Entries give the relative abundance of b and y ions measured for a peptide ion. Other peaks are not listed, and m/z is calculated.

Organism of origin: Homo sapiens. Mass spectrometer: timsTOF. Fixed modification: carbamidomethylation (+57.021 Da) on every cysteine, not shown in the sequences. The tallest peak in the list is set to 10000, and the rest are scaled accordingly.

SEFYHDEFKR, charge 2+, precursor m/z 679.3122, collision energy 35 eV
• mz 217.082 abund 2856 "b2"
• mz 364.150 abund 7319 "b3"
• mz 450.282 abund 5181 "y3"
• mz 579.325 abund 10000 "y4"
• mz 664.273 abund 4375 "b5"
• mz 694.352 abund 7056 "y5"
• mz 831.411 abund 3750 "y6"
• mz 994.474 abund 2233 "y7"
• mz 1055.411 abund 804 "b8"
• mz 1141.542 abund 1964 "y8"

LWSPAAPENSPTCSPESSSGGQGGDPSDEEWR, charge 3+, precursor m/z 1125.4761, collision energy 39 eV
• mz 555.293 abund 10000 "b5"
• mz 626.330 abund 9164 "b6"
• mz 918.395 abund 5833 "y7"
• mz 1090.444 abund 5695 "y9"
• mz 1147.465 abund 5833 "y10"
• mz 1150.553 abund 4026 "b11"
• mz 1375.049 abund 2500 "y26(2+)"

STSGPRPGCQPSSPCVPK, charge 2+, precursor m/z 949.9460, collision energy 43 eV
• mz 343.234 abund 10000 "y3"
• mz 600.317 abund 5420 "y5"
• mz 900.399 abund 6504 "b9"
• mz 1028.458 abund 3132 "b10"
• mz 1655.726 abund 6748 "b16"